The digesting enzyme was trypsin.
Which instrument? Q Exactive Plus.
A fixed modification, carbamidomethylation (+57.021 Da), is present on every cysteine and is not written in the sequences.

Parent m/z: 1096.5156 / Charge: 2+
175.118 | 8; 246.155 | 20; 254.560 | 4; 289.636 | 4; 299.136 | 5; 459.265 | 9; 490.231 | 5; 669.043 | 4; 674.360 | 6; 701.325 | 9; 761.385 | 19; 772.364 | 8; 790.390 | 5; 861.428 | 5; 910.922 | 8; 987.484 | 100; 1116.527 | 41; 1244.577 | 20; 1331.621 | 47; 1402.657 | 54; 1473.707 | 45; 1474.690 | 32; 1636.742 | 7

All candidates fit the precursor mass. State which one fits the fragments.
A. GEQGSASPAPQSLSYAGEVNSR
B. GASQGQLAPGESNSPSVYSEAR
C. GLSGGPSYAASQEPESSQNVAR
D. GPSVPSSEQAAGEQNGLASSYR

Answer C: GLSGGPSYAASQEPESSQNVAR. The b and y ion matches total 1 for A, 2 for B, 13 for C and 1 for D.

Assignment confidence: 99%
Fragment annotation:
175.118: y1
246.155: y2
299.136: SGGP internal
459.265: y4
490.231: PSYAA internal
674.360: y6
701.325: b8-H2O
761.385: y7
772.364: b9-H2O
910.922: y17^2
987.484: y9
1116.527: y10
1244.577: y11
1331.621: y12
1402.657: y13
1473.707: y14
1636.742: y15